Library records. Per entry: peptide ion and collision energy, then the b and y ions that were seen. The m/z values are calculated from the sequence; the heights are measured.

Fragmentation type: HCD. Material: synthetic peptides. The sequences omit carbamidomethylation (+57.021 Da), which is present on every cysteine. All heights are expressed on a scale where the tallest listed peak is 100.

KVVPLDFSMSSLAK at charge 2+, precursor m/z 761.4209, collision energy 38
147.113=33 y1
218.150=43 y2
228.171=29 b2
327.239=88 b3
331.234=14 y3
418.266=29 y4
505.298=41 y5
598.305=20 y11²⁺
636.339=31 y6
652.403=6 b6
723.371=35 y7
799.471=4 b7
870.439=41 y8
886.503=6 b8
985.466=53 y9
1098.550=27 y10
1191.608=4 b11
1195.603=100 y11
1294.671=16 y12

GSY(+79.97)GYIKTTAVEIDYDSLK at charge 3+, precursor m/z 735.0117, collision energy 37
145.061=14 b2
147.113=48 y1
260.197=17 y2
347.229=51 y3
388.090=26 b3
445.112=33 b4
462.256=32 y4
608.175=13 b5
625.319=64 y5
721.259=18 b6
740.346=100 y6
853.430=81 y7
982.473=86 y8
1081.541=31 y9
1122.487=14 b10
1152.578=22 y10
1253.626=10 y11
1354.674=12 y12

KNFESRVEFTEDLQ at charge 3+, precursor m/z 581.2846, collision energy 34
147.076=100 y1
260.160=10 y2
390.214=2 b3
495.754=10 b8²⁺
569.288=6 b9²⁺
619.812=11 b10²⁺
684.333=10 b11²⁺
741.847=54 b12²⁺
762.389=2 b6
990.500=5 b8
1137.569=3 b9
1482.686=4 b12